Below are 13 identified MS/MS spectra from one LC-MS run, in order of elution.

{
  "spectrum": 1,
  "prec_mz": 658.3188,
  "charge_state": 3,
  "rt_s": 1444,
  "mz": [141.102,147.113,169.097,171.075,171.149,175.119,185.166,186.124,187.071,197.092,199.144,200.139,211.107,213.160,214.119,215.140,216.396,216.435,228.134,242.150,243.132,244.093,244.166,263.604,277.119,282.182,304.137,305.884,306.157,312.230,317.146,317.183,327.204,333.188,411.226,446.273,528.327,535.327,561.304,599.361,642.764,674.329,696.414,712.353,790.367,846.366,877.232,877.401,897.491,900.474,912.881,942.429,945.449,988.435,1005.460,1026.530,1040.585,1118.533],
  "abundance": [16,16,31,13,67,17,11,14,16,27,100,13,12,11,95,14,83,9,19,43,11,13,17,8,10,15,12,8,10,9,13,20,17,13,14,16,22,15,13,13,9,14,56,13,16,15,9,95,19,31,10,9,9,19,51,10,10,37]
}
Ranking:
* VNLEESSGMENSPAGARPK | 99%
Precursor error: +1.3 ppm; Neutral mass: 1971.935 Da
Ion assignments: 147.113 y(1); 244.166 y(2); 528.327 y(5); 599.361 y(6); 696.414 y(7); 897.491 y(9); 1026.530 y(10); 214.119 b(2); 327.204 b(3); 197.092 b(2)-NH3; 186.124 a(2)

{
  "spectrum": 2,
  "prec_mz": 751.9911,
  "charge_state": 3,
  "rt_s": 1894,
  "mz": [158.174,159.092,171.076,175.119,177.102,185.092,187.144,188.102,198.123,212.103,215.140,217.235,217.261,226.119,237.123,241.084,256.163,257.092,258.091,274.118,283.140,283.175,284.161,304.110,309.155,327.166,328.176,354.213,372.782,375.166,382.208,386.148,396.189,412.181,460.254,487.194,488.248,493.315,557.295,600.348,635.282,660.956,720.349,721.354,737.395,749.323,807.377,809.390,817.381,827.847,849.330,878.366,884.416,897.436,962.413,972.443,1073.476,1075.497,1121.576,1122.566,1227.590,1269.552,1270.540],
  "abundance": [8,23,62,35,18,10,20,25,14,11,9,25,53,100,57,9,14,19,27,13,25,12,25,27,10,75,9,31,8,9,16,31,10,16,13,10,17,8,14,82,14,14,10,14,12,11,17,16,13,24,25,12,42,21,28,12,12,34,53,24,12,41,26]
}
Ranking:
* WSPQTPC(cam)QPC(cam)DC(cam)HPAGSLR | 90%
Precursor error: +0.0 ppm; Neutral mass: 2252.951 Da
Ion assignments: 175.119 y(1); 600.348 y(6); 897.436 y(8); 1269.552 y(11); 635.282 y(11)^2; 827.847 y(14)^2; 878.366 y(15)^2; 660.956 y(17)^3; 274.118 b(2); 159.092 imm W

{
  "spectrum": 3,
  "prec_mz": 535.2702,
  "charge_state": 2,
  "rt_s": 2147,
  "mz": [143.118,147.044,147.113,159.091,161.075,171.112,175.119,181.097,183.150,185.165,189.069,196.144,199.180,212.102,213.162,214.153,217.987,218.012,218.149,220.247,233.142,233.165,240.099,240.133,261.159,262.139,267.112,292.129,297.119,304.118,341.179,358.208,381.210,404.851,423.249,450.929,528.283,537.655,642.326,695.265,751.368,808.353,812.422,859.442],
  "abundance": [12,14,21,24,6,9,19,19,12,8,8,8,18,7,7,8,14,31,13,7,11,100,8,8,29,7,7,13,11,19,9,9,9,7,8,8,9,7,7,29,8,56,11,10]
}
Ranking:
* EQGLNFYAK | 90%
Precursor error: +1.7 ppm; Neutral mass: 1068.526 Da
Ion assignments: 147.113 y(1); 218.149 y(2); 381.210 y(3); 528.283 y(4); 642.326 y(5); 812.422 y(7); 240.099 b(2)-H2O; 297.119 b(3)-H2O

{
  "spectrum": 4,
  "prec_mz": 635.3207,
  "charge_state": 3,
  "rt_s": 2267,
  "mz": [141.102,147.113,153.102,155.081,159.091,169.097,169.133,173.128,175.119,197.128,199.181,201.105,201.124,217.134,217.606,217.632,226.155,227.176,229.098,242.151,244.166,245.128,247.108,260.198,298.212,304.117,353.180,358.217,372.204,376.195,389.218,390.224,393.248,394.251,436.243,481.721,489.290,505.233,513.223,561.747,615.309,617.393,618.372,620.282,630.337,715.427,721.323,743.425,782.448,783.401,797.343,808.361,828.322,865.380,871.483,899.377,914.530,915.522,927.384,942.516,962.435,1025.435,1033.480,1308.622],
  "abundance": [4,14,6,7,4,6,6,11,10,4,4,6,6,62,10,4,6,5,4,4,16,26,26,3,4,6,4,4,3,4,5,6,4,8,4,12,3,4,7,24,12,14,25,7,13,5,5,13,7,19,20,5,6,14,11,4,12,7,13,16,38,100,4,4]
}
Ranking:
* TARPFGIQAPGSTGQMER | 99%
Precursor error: +1.7 ppm; Neutral mass: 1902.940 Da
Ion assignments: 175.119 y(1); 620.282 y(5); 721.323 y(6); 808.361 y(7); 865.380 y(8); 962.435 y(9); 481.721 y(9)^2; 1033.480 y(10); 630.337 b(6); 743.425 b(7); 871.483 b(8); 436.243 b(8)^2; 942.516 b(9); 155.081 b(2)-H2O; 715.427 a(7)
Probable second peptide in the scan: FPPMYEENSR (2+), giving 245.128 b(2); 376.195 y(3); 505.233 y(4); 797.343 y(6); 1025.435 y(8)

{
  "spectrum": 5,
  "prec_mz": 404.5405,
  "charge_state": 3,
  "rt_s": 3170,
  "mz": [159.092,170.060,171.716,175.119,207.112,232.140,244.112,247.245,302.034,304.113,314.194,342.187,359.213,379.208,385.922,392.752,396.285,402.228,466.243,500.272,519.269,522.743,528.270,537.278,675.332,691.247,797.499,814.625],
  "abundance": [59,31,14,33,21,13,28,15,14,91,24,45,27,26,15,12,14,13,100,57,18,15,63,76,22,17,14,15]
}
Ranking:
* RGGAWFASFGR | 99%
Precursor error: +0.1 ppm; Neutral mass: 1210.600 Da
Ion assignments: 175.119 y(1); 232.140 y(2); 379.208 y(3); 466.243 y(4); 537.278 y(5); 342.187 b(4); 528.270 b(5); 675.332 b(6); 519.269 y(5)-H2O; 314.194 a(4); 500.272 a(5); 159.092 imm W

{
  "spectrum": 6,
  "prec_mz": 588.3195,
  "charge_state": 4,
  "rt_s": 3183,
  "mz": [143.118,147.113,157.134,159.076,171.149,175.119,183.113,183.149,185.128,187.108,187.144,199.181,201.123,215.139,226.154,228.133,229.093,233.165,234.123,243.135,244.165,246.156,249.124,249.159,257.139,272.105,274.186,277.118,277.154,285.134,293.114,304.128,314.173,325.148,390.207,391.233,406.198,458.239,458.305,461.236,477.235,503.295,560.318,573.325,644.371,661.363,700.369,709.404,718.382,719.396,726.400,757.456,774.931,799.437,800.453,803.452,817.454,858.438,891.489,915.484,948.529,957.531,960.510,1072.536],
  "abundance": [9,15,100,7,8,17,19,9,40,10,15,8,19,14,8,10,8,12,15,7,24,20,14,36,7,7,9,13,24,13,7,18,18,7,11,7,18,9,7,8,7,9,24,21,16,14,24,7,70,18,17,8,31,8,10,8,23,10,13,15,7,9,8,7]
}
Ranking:
* AIEFLNNPPEEAPRKPGVFPK | 90%
Precursor error: +0.3 ppm; Neutral mass: 2349.249 Da
Ion assignments: 147.113 y(1); 244.165 y(2); 391.233 y(3); 644.371 y(6); 726.400 y(13)^2; 774.931 y(14)^2; 185.128 b(2); 314.173 b(3); 461.236 b(4); 226.154 y(2)-H2O; 157.134 a(2)

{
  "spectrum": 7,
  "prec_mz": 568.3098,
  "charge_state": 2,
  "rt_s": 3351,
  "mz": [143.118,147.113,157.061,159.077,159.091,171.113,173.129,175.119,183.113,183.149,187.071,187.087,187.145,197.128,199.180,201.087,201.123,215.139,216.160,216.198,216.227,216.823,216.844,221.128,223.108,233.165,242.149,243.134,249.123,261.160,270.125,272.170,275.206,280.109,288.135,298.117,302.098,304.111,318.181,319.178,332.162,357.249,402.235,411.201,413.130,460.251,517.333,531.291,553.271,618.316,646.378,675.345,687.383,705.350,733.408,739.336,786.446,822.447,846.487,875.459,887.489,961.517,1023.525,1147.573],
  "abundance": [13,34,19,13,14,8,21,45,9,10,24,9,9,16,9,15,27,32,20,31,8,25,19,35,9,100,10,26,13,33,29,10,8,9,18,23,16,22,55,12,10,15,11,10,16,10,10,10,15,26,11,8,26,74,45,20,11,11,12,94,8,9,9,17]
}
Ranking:
* LFGLSSAAVDR | 99%
Precursor error: +1.5 ppm; Neutral mass: 1134.605 Da
Ion assignments: 175.119 y(1); 460.251 y(4); 531.291 y(5); 618.316 y(6); 705.350 y(7); 875.459 y(9); 261.160 b(2); 318.181 b(3); 233.165 a(2); 242.149 int. AAV

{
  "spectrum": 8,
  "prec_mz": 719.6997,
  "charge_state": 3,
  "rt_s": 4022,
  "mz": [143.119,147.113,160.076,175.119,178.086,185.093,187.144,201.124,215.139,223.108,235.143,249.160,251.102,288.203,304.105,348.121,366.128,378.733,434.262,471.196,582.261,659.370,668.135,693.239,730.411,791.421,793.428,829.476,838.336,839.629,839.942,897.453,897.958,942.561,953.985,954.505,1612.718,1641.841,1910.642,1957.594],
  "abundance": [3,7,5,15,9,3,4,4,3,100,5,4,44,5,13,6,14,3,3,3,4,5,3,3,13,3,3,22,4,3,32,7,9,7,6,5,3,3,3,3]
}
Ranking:
* SYIDPSTDERLSYTQLLR | 90%
Precursor error: +1.1 ppm; Neutral mass: 2156.077 Da
Ion assignments: 175.119 y(1); 288.203 y(2); 791.421 y(13)^2; 839.942 y(14)^2; 897.453 y(15)^2; 251.102 b(2); 223.108 a(2); 185.093 int. PS; 201.124 int. LS; 897.958 y(15)^2 iso1

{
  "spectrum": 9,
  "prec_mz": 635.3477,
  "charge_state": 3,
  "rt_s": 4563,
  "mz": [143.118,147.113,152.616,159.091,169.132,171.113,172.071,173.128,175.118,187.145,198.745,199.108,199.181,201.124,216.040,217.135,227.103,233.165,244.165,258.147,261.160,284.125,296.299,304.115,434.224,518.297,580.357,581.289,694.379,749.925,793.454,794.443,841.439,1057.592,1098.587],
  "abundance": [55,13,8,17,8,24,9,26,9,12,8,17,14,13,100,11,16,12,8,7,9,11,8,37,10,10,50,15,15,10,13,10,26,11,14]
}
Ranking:
* VRPLNPEGSLFLFGTEK | 90%
Precursor error: +0.5 ppm; Neutral mass: 1903.021 Da
Ion assignments: 147.113 y(1); 434.224 y(4); 581.289 y(5); 694.379 y(6); 841.439 y(7); 1098.587 y(10); 580.357 b(5); 258.147 y(2)-H2O; 284.125 int. PEG

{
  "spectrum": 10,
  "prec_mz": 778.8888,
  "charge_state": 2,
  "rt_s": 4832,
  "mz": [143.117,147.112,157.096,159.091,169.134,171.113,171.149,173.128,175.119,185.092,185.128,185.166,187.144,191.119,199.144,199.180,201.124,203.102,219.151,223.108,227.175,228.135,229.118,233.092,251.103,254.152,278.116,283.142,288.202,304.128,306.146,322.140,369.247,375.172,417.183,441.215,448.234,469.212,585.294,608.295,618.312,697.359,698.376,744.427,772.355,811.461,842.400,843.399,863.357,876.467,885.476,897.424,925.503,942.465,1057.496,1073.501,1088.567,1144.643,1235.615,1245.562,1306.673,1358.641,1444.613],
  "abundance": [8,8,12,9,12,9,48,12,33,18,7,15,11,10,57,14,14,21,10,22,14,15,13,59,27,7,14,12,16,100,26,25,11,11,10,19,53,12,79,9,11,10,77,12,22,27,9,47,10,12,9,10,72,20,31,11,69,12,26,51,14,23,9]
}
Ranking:
* YSAFYNLLHC(cam)LR | 99%
Precursor error: +1.6 ppm; Neutral mass: 1555.763 Da
Ion assignments: 175.119 y(1); 288.202 y(2); 448.234 y(3); 585.294 y(4); 698.376 y(5); 811.461 y(6); 925.503 y(7); 1088.567 y(8); 1306.673 y(10); 697.359 y(11)^2; 251.103 b(2); 322.140 b(3); 469.212 b(4); 233.092 b(2)-H2O; 304.128 b(3)-H2O; 223.108 a(2); 441.215 a(4); 199.180 int. LL-CO; 227.175 int. LL; 228.135 int. NL; 278.116 int. YN; 306.146 int. SAF

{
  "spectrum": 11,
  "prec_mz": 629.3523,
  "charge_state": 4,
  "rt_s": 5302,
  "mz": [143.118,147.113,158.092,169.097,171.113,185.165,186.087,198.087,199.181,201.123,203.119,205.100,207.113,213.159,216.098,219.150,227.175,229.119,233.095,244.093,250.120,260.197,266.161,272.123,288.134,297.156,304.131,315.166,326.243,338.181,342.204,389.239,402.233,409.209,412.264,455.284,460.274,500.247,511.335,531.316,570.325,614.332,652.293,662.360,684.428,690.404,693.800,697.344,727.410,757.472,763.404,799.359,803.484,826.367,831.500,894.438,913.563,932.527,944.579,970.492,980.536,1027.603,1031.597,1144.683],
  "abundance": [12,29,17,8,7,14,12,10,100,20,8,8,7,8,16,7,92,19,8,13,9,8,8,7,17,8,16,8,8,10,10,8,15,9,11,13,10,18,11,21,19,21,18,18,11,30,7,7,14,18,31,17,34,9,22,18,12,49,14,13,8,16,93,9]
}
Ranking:
* ISHLYLQDLGTFVNGVFVVHKK | 99%
Precursor error: +0.3 ppm; Neutral mass: 2513.380 Da
Ion assignments: 147.113 y(1); 412.264 y(3); 511.335 y(4); 757.472 y(6); 913.563 y(8); 1027.603 y(9); 201.123 b(2); 338.181 b(3); 614.332 b(5); 727.410 b(6); 970.492 b(8)

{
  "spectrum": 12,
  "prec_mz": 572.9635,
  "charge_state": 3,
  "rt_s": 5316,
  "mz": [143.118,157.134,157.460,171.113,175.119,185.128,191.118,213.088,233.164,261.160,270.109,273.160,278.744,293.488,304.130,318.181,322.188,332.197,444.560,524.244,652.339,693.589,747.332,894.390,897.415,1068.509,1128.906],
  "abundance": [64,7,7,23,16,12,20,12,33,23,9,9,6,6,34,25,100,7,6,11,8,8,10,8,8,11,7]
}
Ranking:
* GIFLAFGPDFKSDFR | 99%
Precursor error: +0.9 ppm; Neutral mass: 1715.869 Da
Ion assignments: 175.119 y(1); 322.188 y(2); 524.244 y(4); 652.339 y(5); 1068.509 y(9); 171.113 b(2); 318.181 b(3); 897.415 y(7)-NH3; 143.118 a(2); 157.134 int. LA-CO; 185.128 int. LA; 213.088 int. PD; 233.164 int. IF-CO; 261.160 int. IF; 270.109 int. GPD; 332.197 int. FLA

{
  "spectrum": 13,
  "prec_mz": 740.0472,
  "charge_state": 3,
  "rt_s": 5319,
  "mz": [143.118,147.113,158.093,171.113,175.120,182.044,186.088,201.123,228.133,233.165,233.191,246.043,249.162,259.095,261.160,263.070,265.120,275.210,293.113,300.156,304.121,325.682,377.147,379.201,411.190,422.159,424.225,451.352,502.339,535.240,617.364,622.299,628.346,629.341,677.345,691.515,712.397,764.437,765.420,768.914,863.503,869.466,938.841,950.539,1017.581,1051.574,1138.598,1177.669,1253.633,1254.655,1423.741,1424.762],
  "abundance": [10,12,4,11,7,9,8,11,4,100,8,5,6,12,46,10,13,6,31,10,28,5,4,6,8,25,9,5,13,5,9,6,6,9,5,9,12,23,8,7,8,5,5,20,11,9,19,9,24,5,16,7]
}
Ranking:
* FLYEELGLDSTSVFDNLKK | 99%
Precursor error: -0.3 ppm; Neutral mass: 2217.120 Da
Ion assignments: 147.113 y(1); 275.210 y(2); 502.339 y(4); 617.364 y(5); 764.437 y(6); 863.503 y(7); 950.539 y(8); 1051.574 y(9); 1138.598 y(10); 1253.633 y(11); 1423.741 y(13); 768.914 y(14)^2; 261.160 b(2); 424.225 b(3); 233.165 a(2); 143.118 int. LG-CO; 171.113 int. LG; 228.133 int. NL; 259.095 int. EE; 265.120 int. YE-CO; 293.113 int. YE; 300.156 int. ELG; 377.147 int. FDN; 422.159 int. YEE; 535.240 int. LYEE

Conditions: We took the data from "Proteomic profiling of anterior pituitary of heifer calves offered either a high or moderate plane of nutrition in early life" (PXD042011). Sample organism: Bos taurus. Sample conditions: material: anterior pituitary; time: 21 weeks of age. Cleaved with trypsin. The instrument was Q Exactive HF, and the fragmentation method was HCD.